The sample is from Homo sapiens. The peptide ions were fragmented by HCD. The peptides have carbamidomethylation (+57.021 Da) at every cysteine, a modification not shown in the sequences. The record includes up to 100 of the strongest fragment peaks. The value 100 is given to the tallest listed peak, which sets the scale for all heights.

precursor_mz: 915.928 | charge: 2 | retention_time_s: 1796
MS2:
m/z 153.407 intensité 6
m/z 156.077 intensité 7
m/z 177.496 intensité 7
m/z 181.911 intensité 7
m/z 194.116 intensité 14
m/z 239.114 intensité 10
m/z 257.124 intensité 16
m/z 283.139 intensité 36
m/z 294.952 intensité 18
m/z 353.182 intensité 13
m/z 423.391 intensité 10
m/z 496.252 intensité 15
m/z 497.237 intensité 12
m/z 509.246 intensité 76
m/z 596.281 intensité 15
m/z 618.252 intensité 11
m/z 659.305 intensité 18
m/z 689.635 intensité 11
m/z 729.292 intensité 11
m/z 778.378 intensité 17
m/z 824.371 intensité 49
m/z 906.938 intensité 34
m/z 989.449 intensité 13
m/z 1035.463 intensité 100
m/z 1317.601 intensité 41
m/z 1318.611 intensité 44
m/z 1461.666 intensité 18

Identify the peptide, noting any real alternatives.
QQIGSPGQPNPMSPQQH [confident]

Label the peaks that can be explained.
1035.46: y9
509.25: y4
824.37: y7
1318.61: y12 M+1
1317.60: y12
283.14: int PGQ
659.31: y12^2+
1461.67: y14
778.38: b8-18
257.12: b2
496.25: b5-18
596.28: y5
353.18: b3-17
497.24: b5-17
239.11: b2-18
156.08: y1